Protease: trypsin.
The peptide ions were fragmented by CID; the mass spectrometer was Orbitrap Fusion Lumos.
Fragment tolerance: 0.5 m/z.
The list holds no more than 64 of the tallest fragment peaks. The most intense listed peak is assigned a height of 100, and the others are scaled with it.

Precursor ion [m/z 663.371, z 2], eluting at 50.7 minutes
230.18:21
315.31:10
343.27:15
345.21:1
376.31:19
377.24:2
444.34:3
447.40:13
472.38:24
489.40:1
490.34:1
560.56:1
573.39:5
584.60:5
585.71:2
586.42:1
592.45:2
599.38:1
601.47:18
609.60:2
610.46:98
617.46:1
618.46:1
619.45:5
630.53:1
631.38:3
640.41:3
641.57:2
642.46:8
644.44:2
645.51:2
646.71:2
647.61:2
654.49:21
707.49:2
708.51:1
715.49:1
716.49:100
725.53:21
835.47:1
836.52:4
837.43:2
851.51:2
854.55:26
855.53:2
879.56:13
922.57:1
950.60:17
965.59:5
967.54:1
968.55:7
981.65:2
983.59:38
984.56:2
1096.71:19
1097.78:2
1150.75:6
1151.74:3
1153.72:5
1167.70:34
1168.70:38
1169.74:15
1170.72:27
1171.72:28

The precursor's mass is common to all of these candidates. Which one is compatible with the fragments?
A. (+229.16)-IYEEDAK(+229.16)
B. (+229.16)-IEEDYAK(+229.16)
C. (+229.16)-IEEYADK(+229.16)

(B)
The b and y ions that match come to 6 for A, 12 for B and 9 for C.

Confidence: firm, 99%
Peak labels:
716.49 → b4+
610.46 → y3+
983.59 → y6+
854.55 → y5+
472.38 → b2+
654.49 → precursor-H2O++
725.53 → y4+
376.31 → y1+
601.47 → b3+
950.60 → b6+
343.27 → b1+
447.40 → y2+
879.56 → b5+
315.31 → a1+
573.39 → a3+
965.59 → y6-H2O+
836.52 → y5-H2O+
444.34 → a2+
707.49 → y4-H2O+
984.56 → y6+ 13C
855.53 → y5+ 13C
377.24 → y1+ 13C